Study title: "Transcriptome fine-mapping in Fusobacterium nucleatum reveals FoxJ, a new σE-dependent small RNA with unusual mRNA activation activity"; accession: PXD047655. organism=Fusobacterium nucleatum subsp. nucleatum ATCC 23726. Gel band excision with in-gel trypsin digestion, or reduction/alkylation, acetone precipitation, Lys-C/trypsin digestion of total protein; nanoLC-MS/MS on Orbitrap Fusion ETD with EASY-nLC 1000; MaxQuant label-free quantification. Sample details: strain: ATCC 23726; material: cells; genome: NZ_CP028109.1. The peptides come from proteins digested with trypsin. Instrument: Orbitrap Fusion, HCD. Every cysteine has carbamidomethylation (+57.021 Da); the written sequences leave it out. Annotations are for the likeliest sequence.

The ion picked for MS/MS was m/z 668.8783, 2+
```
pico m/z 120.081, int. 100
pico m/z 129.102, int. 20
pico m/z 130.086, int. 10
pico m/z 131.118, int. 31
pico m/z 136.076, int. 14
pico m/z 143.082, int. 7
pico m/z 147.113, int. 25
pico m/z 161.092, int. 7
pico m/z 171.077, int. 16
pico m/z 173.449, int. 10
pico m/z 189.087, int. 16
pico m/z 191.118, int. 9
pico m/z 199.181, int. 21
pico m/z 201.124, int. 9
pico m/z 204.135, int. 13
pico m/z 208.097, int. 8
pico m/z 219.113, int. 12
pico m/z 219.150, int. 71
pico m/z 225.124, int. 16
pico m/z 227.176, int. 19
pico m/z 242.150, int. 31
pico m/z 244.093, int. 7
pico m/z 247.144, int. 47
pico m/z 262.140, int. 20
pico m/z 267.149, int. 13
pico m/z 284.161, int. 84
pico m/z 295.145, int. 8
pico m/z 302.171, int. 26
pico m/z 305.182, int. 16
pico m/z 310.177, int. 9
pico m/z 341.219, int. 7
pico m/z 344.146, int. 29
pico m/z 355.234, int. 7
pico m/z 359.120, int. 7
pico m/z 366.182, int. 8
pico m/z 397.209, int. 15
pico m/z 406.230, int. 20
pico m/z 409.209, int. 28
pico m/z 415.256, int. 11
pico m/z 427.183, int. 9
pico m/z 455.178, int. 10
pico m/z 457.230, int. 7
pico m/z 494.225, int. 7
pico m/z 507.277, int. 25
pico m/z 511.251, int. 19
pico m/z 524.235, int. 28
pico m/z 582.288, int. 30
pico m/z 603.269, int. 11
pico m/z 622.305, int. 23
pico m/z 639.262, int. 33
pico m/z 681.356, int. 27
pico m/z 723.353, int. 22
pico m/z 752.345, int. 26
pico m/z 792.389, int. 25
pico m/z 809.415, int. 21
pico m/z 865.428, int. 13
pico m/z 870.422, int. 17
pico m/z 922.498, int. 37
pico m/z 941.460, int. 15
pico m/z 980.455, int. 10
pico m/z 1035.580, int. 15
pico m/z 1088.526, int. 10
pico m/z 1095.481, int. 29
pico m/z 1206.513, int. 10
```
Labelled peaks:
* 147.113 = y1 +K
* 310.177 = y2 +Y
* 397.209 = y3 +S
* 511.251 = y4 +N
* 582.288 = y5 +A
* 681.356 = y6 +V
* 809.415 = y7 +Q
* 922.498 = y8 +L
* 1035.580 = y9 +L
* 189.087 = b2 +ST
* 302.171 = b3 +L
* 415.256 = b4 +L
* 129.102 = y1-H2O
* 130.086 = y1-NH3
* 494.225 = y4-NH3
* 792.389 = y7-NH3
* 171.077 = b2-H2O
* 284.161 = b3-H2O
* 161.092 = a2
* 341.219 = int. LQV
* 355.234 = int. LLQ
* 136.076 = Y immonium
Hits:
  STLLLQVANSYK, probability 99%
PTMs: none | Monoisotopic mass: 1335.7398 Da | Intensity explained: 34% | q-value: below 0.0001 | Source protein: DNA repair protein RadA (radA, D5RC68) | Position in protein: 98-109 | Observed mass: 1335.742 Da | Residues the ladder does not order: S1-T2
Likely also present: IQDDLLDDFDK [z=2] - b2 242.150, y2 262.140, y3 409.209, y4 524.235, y5 639.262, y6 752.345, y7 865.428, y8 980.455, y9 1095.481